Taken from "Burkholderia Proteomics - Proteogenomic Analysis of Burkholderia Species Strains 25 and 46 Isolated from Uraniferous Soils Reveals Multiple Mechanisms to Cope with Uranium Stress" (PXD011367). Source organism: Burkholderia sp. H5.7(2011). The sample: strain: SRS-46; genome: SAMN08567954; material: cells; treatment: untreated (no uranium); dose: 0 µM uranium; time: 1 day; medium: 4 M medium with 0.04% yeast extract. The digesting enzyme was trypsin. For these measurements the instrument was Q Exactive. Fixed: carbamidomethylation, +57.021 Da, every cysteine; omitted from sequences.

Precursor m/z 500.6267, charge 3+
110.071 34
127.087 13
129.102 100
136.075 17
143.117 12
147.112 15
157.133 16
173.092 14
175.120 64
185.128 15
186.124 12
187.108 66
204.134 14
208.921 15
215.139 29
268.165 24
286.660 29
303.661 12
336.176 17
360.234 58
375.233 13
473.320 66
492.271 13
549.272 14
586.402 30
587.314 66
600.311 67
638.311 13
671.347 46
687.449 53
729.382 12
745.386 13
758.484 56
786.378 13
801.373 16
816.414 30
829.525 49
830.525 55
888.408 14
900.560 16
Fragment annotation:
mz,ion
175.120,y1 +R
360.234,y3 +GK
473.320,y4 +I
586.402,y5 +L
687.449,y6 +T
758.484,y7 +A
829.525,y8 +A
900.560,y9 +A
600.311,b7
671.347,b8 +A
336.176,b8++
173.092,int AT
186.124,int GK
215.139,int TL
Matches: {"SGKGGNVAAATLIGKR": "99%"}
Modifications: none
Error: +0.2 ppm
Intensity explained: 47%
Cleavages seen: 8 of 15
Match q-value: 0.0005
Protein: Large ribosomal subunit protein uL18 (rplR, A0A105YB57)
Position in protein: 66-81
Measured neutral mass: 1498.858 Da
Residues whose order the peaks leave open: S1-V7, G14-K15